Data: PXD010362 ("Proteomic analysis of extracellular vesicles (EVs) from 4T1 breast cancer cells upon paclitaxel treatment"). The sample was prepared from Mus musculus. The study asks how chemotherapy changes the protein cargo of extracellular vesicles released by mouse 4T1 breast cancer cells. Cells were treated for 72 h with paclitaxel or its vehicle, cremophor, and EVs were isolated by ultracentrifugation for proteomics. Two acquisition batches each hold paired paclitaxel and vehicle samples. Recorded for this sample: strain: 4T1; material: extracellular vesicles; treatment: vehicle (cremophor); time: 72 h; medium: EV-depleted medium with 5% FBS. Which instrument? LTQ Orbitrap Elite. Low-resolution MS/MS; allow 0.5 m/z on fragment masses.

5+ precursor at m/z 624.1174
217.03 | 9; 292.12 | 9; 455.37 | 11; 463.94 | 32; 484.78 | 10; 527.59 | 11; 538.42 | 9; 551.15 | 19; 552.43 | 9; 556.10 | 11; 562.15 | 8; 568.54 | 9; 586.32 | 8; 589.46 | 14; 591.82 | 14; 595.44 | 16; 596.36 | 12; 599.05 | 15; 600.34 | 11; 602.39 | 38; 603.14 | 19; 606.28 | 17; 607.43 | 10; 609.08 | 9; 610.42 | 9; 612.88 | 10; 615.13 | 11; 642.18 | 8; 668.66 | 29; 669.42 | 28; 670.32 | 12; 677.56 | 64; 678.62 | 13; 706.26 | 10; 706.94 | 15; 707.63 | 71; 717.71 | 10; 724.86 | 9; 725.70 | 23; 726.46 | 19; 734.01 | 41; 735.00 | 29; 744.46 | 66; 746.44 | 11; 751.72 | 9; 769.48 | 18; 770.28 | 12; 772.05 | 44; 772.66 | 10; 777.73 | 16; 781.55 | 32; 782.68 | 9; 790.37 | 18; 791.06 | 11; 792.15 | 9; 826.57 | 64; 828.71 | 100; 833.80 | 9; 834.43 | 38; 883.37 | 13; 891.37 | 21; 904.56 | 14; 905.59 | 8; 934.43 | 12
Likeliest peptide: YKYPSHDYDIALAELSKPVPC[+57.0215]TNAVHK
Confidence in the match: 0.99
Mass error: +2.2 ppm
Intensity explained: 20%
Cleavages seen: 8 of 26
Species: Mus musculus
Residues whose order the peaks leave open: Y1-K2, P4-D7, Y8-A11, L15-V19, P20-K27
Fragment ions:
ion	m/z
b(2)	292.12
b(3)	455.37
y(8)++	463.94
b(11)++	677.56
b(12)++	734.01
b(13)++	769.48
y(21)+++ or y(14)-H2O++	781.55
y(14)++	790.37
b(14)++	833.80
b(7)	891.37